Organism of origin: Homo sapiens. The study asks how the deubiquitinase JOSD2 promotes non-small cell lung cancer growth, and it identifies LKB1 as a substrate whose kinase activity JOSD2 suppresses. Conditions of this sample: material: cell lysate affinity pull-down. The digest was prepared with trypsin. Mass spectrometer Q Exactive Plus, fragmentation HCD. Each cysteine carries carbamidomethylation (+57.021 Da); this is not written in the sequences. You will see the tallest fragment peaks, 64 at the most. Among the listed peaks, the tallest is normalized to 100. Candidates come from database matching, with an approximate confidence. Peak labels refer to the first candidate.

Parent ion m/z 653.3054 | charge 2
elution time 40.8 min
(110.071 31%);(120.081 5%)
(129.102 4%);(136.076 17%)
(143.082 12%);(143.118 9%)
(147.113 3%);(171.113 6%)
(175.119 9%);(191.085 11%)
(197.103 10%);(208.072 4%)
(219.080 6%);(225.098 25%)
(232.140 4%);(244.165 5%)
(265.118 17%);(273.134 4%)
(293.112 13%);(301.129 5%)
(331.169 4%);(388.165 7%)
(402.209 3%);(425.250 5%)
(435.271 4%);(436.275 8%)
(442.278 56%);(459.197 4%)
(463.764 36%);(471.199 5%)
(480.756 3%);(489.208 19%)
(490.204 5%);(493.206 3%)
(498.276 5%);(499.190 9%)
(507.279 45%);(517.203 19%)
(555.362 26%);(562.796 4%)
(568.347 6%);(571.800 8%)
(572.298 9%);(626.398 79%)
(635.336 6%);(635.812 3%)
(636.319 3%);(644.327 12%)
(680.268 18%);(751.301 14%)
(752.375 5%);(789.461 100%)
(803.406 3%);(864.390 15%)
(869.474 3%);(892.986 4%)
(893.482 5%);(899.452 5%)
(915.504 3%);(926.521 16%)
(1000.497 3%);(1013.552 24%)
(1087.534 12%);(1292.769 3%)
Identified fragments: {"imm F": 120.081, "y1-H2O": 129.102, "imm Y": 136.076, "y1": 147.113, "a2": 191.085, "b2": 219.080, "y6": 752.375, "y7": 899.452, "y8": 1000.497, "y9": 1087.534}
Match: SMSTFIEEAYK - 0.90
Modified residues: none
Chemical formula: C58H88N12O20S
Error: +0.3 ppm
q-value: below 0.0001